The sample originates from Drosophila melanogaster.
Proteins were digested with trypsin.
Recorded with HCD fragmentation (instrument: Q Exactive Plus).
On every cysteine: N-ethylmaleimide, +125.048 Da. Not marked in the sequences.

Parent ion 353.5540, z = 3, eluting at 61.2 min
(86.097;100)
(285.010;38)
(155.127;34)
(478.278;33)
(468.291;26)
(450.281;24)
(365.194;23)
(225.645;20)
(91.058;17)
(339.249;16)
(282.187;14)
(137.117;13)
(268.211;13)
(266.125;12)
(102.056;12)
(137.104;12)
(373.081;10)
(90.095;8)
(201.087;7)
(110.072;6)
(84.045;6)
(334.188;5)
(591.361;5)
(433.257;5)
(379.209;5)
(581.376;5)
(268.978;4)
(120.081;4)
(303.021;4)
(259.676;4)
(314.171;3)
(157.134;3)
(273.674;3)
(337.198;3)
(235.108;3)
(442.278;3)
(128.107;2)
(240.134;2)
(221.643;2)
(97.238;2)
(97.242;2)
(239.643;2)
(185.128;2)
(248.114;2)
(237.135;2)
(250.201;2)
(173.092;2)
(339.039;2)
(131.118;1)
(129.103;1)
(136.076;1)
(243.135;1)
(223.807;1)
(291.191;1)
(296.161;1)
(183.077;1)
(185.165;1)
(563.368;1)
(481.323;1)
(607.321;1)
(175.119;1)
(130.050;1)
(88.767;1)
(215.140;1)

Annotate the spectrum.
| m/z | ion |
|---|---|
| 84.045 | Imm-E-18 |
| 86.097 | Imm-L/I |
| 102.056 | Imm-E |
| 110.072 | Imm-H |
| 137.117 | y1-18 |
| 155.127 | y1 |
| 157.134 | internal AL-28 |
| 173.092 | internal EA-28 |
| 183.077 | internal EA-18 |
| 185.128 | internal AL |
| 201.087 | internal EA |
| 215.140 | internal IE-28 |
| 225.645 | y4-18^2 |
| 237.135 | internal HV |
| 239.643 | b5^2 |
| 243.135 | internal IE |
| 248.114 | b3-18 |
| 250.201 | y2-18 |
| 266.125 | b3 |
| 268.211 | y2 |
| 282.187 | y5-18^2 |
| 291.191 | y5^2 |
| 296.161 | internal IEA-18 |
| 314.171 | internal IEA |
| 337.198 | a4 |
| 339.249 | y3 |
| 365.194 | b4 |
| 450.281 | y4-18 |
| 468.291 | y4 |
| 478.278 | b5 |
| 563.368 | y5-18 |
| 581.376 | y5 |
| 591.361 | b6 |

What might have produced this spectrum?
1) GAHVLIEALK(+8.01), probability 99%

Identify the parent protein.
Dolichyl-diphosphooligosaccharide--protein glycosyltransferase subunit 2 (OstDelta, Q7K110), residues 254 to 263.